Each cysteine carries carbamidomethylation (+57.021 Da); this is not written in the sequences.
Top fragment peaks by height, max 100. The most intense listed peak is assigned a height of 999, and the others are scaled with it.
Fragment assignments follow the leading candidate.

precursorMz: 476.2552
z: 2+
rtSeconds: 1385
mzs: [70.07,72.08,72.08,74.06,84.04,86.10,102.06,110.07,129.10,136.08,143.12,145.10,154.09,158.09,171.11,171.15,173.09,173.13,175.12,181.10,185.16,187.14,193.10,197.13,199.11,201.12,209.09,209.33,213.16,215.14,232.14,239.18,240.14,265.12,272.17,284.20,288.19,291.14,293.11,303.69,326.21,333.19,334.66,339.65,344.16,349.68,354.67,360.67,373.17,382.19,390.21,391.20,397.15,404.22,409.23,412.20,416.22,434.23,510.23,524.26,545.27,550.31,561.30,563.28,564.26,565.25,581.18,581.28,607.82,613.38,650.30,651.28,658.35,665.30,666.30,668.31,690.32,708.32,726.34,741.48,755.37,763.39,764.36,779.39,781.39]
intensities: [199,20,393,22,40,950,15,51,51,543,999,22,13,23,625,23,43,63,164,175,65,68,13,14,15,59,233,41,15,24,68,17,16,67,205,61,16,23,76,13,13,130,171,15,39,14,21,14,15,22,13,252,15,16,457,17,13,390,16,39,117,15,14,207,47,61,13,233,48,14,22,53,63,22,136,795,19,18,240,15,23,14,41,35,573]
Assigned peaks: 70.07 (Imm-P) | 72.08 (Imm-V) | 86.10 (Imm-L/I) | 110.07 (Imm-H) | 143.12 (a2) | 158.09 (y1-NH3) | 171.11 (b2) | 173.13 (int. LS-CO) | 175.12 (y1) | 185.16 (int. VL-CO) | 201.12 (int. LS) | 213.16 (int. VL) | 272.17 (y2) | 284.20 (b3) | 291.14 (y5++) | 334.66 (y6++) | 373.17 (int. LSGD) | 382.19 (y7-H2O++) | 391.20 (y7++) | 397.15 (int. SGDH) | 409.23 (y3) | 524.26 (y4) | 581.28 (y5) | 650.30 (y6-H2O) | 651.28 (y6-NH3) | 668.31 (y6) | 763.39 (y7-H2O) | 764.36 (y7-NH3) | 781.39 (y7)
Plausible peptides:
1. AVLSGDHPR, probability 0.99
PTMs: none
Theoretical neutral mass: 950.4934 Da
Explained intensity: 66%
Backbone bonds with an ion: 7 of 8
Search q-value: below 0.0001
Protein: Phosphoribosylformylglycinamidine cyclo-ligase (purM, A0A9R0P7M2)
Protein's organism: Amycolatopsis mediterranei
Residues the ladder does not order: A1-V2

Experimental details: Sample source (organism): Amycolatopsis mediterranei S699. Experimental condition: material: cells. The protease here was trypsin. Instrument = Q Exactive.